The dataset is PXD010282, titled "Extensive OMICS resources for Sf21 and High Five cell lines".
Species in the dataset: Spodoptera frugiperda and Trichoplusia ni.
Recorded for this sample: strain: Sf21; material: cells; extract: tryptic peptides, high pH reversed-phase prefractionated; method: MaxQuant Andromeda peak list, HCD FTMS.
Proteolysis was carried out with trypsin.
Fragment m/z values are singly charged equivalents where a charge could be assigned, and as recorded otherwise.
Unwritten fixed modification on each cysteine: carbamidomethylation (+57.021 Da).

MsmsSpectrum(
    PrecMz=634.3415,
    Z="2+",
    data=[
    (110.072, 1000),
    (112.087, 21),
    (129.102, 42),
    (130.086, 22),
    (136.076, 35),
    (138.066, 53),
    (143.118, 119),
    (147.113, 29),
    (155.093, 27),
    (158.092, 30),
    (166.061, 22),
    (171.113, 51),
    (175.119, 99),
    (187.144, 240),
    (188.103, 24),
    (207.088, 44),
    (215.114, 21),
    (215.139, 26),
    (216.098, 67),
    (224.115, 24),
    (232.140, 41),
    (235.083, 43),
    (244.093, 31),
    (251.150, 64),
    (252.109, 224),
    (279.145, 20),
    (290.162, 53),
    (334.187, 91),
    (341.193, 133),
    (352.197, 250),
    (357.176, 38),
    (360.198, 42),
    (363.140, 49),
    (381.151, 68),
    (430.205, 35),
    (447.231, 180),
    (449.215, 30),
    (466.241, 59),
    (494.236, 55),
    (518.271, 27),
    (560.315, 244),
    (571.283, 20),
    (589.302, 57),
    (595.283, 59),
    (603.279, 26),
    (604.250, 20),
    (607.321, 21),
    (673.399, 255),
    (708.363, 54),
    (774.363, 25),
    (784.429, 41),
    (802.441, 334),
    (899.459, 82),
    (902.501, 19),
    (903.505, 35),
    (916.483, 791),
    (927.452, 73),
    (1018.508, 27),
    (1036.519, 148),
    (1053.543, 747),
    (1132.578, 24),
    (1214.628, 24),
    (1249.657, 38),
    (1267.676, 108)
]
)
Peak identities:
ion	m/z
y1	175.119
y2	232.140
y3	360.198
y4	447.231
y5	560.315
y6	673.399
y7	802.441
y8	916.483
y9	1053.543
b2	215.139
b3	352.197
b4	466.241
b5	595.283
b6	708.363
y1-NH3	158.092
y2-NH3	215.114
y4-NH3	430.205
y7-H2O	784.429
y8-NH3	899.459
y9-NH3	1036.519
y9-H2O++	518.271
b3-H2O	334.187
b4-NH3	449.215
a2	187.144
precursor	1267.676
int(SQ-CO)	188.103
int(SQ)	216.098
int(HN-CO)	224.115
int(NE)	244.093
int(LH)	251.150
int(HN)	252.109
int(NEI)	357.176
int(HNE-H2O)	363.140
int(HNE)	381.151
int(LHNE)	494.236
H immonium	110.072
R-NH3 immonium	112.087
Possible identities: {"TLHNEIISQGR": "high"}
Bonds covered: 9 of 10 | Precursor neutral mass: 1266.668 Da